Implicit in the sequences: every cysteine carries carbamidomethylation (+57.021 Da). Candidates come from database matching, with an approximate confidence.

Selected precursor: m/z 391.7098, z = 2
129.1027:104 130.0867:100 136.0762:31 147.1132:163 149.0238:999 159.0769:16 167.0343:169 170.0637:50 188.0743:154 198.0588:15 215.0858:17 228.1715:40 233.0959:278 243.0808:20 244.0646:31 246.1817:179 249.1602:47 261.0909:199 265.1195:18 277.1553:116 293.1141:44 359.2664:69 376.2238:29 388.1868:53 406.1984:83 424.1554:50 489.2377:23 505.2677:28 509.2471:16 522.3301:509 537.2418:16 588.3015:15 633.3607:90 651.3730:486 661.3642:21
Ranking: {"MEYLVK": 0.99}
Molecular formula: C36H59N7O10S
Backbone bonds with an ion: 5 of 5
Source protein: Chromobox protein homolog 8 (CBX8, Q9HC52)
Organism: Homo sapiens
Peak identities: 147.1132 is y1 +K, 246.1817 is y2 +V, 359.2664 is y3 +L, 522.3301 is y4 +Y, 651.3730 is y5 +E, 261.0909 is b2 +ME, 424.1554 is b3 +Y, 537.2418 is b4 +L, 129.1027 is y1-H2O, 130.0867 is y1-NH3, 228.1715 is y2-H2O, 633.3607 is y5-H2O, 243.0808 is b2-H2O, 233.0959 is a2, 509.2471 is a4, 249.1602 is int(YL-CO), 265.1195 is int(EY-CO), 277.1553 is int(YL), 293.1141 is int(EY), 376.2238 is int(YLV), 388.1868 is int(EYL-H2O), 406.1984 is int(EYL), 505.2677 is int(EYLV), 136.0762 is Imm-Y

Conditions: Source species: Homo sapiens. Peptides were generated by digestion with trypsin. MS2 fragmentation method: HCD.